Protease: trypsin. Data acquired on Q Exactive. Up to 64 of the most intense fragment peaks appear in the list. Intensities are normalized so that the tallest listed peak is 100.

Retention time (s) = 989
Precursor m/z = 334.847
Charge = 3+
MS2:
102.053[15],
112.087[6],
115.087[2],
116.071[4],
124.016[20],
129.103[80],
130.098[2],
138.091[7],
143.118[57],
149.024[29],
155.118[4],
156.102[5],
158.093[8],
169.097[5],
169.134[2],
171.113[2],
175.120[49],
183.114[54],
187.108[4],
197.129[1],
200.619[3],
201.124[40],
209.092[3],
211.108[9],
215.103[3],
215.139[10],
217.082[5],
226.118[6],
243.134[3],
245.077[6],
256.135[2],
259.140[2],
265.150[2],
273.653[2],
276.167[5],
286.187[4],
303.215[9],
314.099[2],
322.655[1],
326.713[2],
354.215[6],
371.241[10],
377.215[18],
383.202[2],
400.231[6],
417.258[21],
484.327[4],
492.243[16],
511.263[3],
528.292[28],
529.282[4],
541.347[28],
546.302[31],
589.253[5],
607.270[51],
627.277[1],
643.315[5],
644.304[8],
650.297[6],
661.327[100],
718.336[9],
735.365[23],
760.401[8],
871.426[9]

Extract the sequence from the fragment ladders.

The neutral mass calculated from the precursor m/z 334.847 and charge 3+ is 1001.519 Da.

y-ion ladder, read starting at the C-terminus, from H2O plus a proton (19.018):
y1 175.120: +156.102 = R
y2 303.215: +128.095 = K
y3 417.258: +114.043 = N
y4 546.302: +129.044 = E
y5 661.327: +115.025 = D
y6 760.401: +99.074 = V
Gap between the last y ion and the whole peptide (MH+): 242.13 = perhaps E + L/I, or K + N (order unknown)

Result: [242.13]VDENKR, incomplete where a mass is shown.

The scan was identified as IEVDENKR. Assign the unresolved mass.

The gap of 242.13 is IE, calculated 242.127.
Peptide mass: 1001.514 Da (calculated).

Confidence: confident, 99%
Annotated peaks:
- immonium R-NH3, 112.087
- y(1)-NH3, 158.093
- y(1), 175.120
- y(3)-NH3^2, 200.619
- a(2), 215.139
- b(2), 243.134
- y(4)^2, 273.653
- y(2)-NH3, 286.187
- y(2), 303.215
- y(5)-NH3^2, 322.655
- y(3)-NH3, 400.231
- y(3), 417.258
- y(4)-H2O, 528.292
- y(4), 546.302
- y(5)-H2O, 643.315
- y(5)-NH3, 644.304
- y(5), 661.327
- y(6), 760.401
- y(7)-H2O, 871.426
Probably co-isolated: GIVKDDTTR/3 at m/z 335.52, with b(2) 171.113, y(2) 276.167, y(3) 377.215, y(4) 492.243, y(5) 607.270, y(6) 735.365